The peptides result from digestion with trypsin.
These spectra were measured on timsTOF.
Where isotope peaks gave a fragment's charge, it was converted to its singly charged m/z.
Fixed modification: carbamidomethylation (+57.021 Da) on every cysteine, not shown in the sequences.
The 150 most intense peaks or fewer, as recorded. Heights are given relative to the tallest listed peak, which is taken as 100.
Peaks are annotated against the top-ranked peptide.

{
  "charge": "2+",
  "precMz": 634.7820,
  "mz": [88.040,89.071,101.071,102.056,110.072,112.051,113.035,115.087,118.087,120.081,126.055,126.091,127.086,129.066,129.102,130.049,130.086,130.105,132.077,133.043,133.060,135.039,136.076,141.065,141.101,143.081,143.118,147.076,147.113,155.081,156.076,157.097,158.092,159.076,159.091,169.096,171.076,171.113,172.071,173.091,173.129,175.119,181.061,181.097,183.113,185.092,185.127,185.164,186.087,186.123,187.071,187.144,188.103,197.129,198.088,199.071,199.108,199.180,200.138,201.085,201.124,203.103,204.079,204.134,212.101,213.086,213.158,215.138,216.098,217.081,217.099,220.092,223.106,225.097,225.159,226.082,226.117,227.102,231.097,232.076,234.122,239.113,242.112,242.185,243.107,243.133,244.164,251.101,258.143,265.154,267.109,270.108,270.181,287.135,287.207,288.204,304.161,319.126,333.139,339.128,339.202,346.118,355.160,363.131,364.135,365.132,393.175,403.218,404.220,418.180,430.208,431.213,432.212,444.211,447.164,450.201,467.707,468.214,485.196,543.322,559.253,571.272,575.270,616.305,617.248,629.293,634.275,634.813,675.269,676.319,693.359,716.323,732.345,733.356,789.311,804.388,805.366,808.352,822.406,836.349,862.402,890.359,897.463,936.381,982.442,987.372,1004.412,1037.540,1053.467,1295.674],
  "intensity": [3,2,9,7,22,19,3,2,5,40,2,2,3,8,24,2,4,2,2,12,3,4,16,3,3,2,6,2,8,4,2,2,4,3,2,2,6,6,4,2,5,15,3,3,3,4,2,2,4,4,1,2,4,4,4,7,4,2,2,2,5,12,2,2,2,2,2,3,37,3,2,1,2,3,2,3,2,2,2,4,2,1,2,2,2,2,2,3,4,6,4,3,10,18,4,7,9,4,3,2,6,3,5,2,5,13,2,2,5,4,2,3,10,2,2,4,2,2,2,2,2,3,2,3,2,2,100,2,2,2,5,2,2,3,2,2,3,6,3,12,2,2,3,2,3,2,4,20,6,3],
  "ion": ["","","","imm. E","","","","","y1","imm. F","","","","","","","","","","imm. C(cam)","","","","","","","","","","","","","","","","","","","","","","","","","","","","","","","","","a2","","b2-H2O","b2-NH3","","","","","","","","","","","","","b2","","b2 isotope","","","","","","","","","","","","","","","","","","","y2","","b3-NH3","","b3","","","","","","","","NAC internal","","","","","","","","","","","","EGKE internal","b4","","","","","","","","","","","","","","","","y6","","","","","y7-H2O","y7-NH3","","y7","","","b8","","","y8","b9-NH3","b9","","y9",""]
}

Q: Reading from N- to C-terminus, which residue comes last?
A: Residue: valine (V).

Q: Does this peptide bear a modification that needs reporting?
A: None to report.

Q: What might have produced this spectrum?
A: {"TNACEGKENFV": "confident"}

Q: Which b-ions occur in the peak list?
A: b2, b3, b4, b8 and b9.

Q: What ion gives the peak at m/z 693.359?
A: What appears at m/z 693.359 is y6, namely the last 6 residues (GKENFV), charge 1+.